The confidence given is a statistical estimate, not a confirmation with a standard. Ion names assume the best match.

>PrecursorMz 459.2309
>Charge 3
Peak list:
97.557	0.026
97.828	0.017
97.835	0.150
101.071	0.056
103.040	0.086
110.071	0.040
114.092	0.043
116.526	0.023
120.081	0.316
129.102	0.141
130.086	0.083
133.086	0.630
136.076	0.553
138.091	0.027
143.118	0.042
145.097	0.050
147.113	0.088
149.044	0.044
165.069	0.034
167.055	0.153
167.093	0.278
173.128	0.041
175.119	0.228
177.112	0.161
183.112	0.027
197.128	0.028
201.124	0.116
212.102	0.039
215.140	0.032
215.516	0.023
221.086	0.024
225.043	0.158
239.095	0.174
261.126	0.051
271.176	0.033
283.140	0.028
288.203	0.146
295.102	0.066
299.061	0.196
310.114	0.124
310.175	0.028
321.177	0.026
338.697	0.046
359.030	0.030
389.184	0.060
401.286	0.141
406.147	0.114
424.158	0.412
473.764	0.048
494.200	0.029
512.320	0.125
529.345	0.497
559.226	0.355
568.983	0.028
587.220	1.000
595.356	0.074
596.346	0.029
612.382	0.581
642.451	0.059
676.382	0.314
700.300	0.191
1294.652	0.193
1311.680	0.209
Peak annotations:
- Q immonium, 101.071
- H immonium, 110.071
- Y immonium, 136.076
- a1, 167.093
- y1, 175.119
- int LM(ox), 261.126
- y2-NH3, 271.176
- y2, 288.203
- b2, 310.114
- y5 2+, 338.697
- int LM(ox)Q, 389.184
- y3, 401.286
- b3-H2O, 406.147
- b3, 424.158
- y4-NH3, 512.320
- y4, 529.345
- a4, 559.226
- b4, 587.220
- y5-CH4SO, 612.382
- y5, 676.382
- b5, 700.300
Sequences that fit:
  (cam)-HDNYLM(ox)QLLR, probability 0.40
  HD(cam)NYLM(ox)QLLR, probability 0.20
  H(cam)DNYLM(ox)QLLR, probability 0.15
Localization is not certain.
Precursor neutral mass: 1374.671 Da

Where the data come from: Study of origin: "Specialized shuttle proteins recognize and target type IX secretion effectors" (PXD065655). Biological source: Flavobacterium johnsoniae. Recorded for this sample: strain: CJ1827 (streptomycin-resistant derivative of ATCC 17061); material: cell lysate; medium: Casitone Yeast Extract (CYE); extract: anti-GFP co-immunoprecipitation after DSSO cross-linking. The digestion used trypsin. Run on Q Exactive Plus. Peaks come from MaxQuant's processed lists, in which most multiply charged fragments are given as 1+.